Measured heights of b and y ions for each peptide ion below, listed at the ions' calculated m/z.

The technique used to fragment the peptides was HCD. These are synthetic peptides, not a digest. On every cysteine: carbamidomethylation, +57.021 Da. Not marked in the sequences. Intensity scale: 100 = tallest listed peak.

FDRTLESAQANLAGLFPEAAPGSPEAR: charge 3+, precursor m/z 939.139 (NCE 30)
175.119 7 "y1"
246.156 5 "y2"
357.182 6 "y7^2"
472.251 6 "y4"
524.757 8 "b9^2"
541.267 24 "y11^2"
560.275 3 "b10^2"
614.801 11 "y12^2"
616.305 4 "y6"
617.297 14 "b11^2"
673.839 23 "b12^2"
713.358 57 "y7"
737.868 12 "b14^2"
762.378 6 "b6"
784.395 16 "y8"
849.410 4 "b7"
855.432 20 "y9"
916.471 4 "b17^2"
920.447 10 "b8"
984.474 10 "y10"
1081.527 100 "y11"
1119.543 7 "b10"
1228.596 20 "y12"
1398.701 9 "y14"
1474.729 8 "b14"
1587.812 10 "b15"
1734.881 9 "b16"

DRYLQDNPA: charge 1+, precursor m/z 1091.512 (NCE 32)
187.108 5 "y2"
272.135 7 "b2"
301.151 2 "y3"
435.199 4 "b3"
548.283 4 "b4"
676.341 15 "b5"
791.368 100 "b6"
905.411 18 "b7"
976.485 40 "y8"
1002.464 3 "b8"

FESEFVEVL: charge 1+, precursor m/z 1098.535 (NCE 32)
277.118 81 "b2"
364.150 100 "b3"
493.193 54 "b4"
640.261 15 "b5"
739.330 14 "b6"

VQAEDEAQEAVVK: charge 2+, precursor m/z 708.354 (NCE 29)
147.113 27 "y1"
228.134 61 "b2"
246.181 9 "y2"
299.171 20 "b3"
345.250 7 "y3"
416.287 13 "y4"
543.241 11 "b5"
658.820 9 "y12^2"
744.425 24 "y7"
873.468 16 "y8"
988.495 23 "y9"
1117.537 26 "y10"
1188.574 100 "y11"

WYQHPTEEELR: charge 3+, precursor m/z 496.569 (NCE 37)
175.119 24 "y1"
288.203 34 "y2"
350.150 5 "b2"
388.693 1 "y6^2"
417.246 10 "y3"
437.219 13 "y7^2"
478.208 1 "b3"
505.749 8 "y8^2"
546.288 17 "y4"
675.331 21 "y5"
776.378 34 "y6"
873.431 100 "y7"
1010.490 12 "y8"

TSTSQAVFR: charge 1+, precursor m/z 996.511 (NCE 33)
175.119 100 "y1"
322.187 15 "y2"
377.167 11 "b4"
492.293 15 "y4"
505.225 10 "b5"
576.262 51 "b6"
620.352 13 "y5"
675.331 21 "b7"
707.383 13 "y6"
808.431 17 "y7"
895.463 16 "y8"

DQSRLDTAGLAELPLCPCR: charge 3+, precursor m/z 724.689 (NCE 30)
175.119 2 "y1"
244.093 1 "b2"
401.689 23 "y6^2"
432.202 9 "y3"
458.231 4 "y7^2"
472.725 7 "b9^2"
487.226 1 "b4"
529.267 15 "b10^2"
564.786 13 "b11^2"
592.233 10 "y4"
600.310 1 "b5"
629.307 6 "b12^2"
705.317 5 "y5"
715.337 4 "b6"
802.370 100 "y6"
816.385 2 "b7"
887.422 4 "b8"
915.454 11 "y7"
921.472 2 "y16^2"
944.443 26 "b9"
964.988 1 "y17^2"
999.475 1 "b18^2"
1044.496 9 "y8"
1057.527 14 "b10"
1115.534 5 "y9"
1128.564 7 "b11"
1257.607 22 "b12"
1370.691 7 "b13"

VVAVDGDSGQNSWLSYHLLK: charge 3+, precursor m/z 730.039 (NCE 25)
147.113 3 "y1"
199.144 33 "b2"
260.197 2 "y2"
270.181 21 "b3"
369.250 4 "b4"
373.281 2 "y3"
484.277 1 "b5"
510.340 4 "y4"
673.403 1 "y5"
723.380 3 "y12^2"
760.435 7 "y6"
766.896 8 "y13^2"
824.410 3 "y14^2"
852.921 22 "y15^2"
873.519 8 "y7"
910.434 54 "y16^2"
959.968 28 "y17^2"
995.487 100 "y18^2"
1045.021 6 "y19^2"
1059.599 4 "y8"
1146.631 4 "y9"
1260.674 4 "y10"
1445.754 1 "y12"
1532.786 1 "y13"

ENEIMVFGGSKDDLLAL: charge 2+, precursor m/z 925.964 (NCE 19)
132.102 7 "y1"
203.139 42 "y2"
244.093 9 "b2"
316.223 21 "y3"
373.135 36 "b3"
429.307 3 "y4"
486.219 34 "b4"
544.334 1 "y5"
617.260 33 "b5"
654.300 2 "b12^2"
659.361 2 "y6"
711.814 37 "b13^2"
716.328 55 "b6"
768.356 100 "b14^2"
824.898 96 "b15^2"
860.417 100 "b16^2"
861.443 1 "y16^2"
863.397 23 "b7"
874.488 7 "y8"
920.418 8 "b8"
931.509 14 "y9"
977.440 3 "b9"
988.531 54 "y10"
1064.472 4 "b10"
1135.599 66 "y11"
1192.567 2 "b11"
1234.668 28 "y12"
1307.594 4 "b12"
1365.708 28 "y13"
1422.621 10 "b13"
1478.792 5 "y14"
1535.705 37 "b14"
1648.789 16 "b15"